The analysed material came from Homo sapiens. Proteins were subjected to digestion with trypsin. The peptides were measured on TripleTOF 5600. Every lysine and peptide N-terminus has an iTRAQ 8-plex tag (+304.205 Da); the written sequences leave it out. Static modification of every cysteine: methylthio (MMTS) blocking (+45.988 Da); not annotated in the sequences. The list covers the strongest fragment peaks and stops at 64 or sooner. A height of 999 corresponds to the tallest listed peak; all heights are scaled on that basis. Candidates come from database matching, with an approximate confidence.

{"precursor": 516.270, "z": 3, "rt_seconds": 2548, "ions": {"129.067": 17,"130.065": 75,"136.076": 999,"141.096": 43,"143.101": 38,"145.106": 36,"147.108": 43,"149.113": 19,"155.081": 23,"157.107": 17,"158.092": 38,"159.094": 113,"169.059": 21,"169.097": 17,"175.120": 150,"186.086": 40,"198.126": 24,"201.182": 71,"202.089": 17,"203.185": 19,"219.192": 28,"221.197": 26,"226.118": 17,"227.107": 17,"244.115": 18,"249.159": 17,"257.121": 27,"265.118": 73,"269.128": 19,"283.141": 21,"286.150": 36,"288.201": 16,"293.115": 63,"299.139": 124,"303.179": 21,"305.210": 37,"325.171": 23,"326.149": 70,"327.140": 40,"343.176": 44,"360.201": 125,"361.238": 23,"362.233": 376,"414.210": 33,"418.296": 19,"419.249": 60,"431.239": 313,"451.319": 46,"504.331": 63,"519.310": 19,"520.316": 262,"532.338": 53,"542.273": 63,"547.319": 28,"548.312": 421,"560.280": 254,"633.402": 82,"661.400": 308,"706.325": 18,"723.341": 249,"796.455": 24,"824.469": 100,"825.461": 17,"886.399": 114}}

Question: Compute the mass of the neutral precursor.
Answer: 1545.788 Da, i.e. (m/z − 1.00728) × 3.

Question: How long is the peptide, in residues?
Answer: 10 residues in total.

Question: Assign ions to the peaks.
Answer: 175.120 [y1], 303.179 [y2], 360.201 [y3], 431.239 [y4], 560.280 [y5], 723.341 [y6], 886.399 [y7], 362.233 [b1], 548.312 [b2], 661.400 [b3], 824.469 [b4], 158.092 [y1-NH3], 286.150 [y2-NH3], 343.176 [y3-NH3], 414.210 [y4-NH3], 542.273 [y5-H2O], 706.325 [y6-NH3], 520.316 [a2], 633.402 [a3], 129.067 [internal AG], 186.086 [internal GQ], 265.118 [internal YE-CO], 293.115 [internal YE], 136.076 [Imm-Y], 159.094 [Imm-W]

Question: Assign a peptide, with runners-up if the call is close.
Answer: GWLYYEAGQR
Confidence: almost certain, 99%
Alternative assignments: nothing close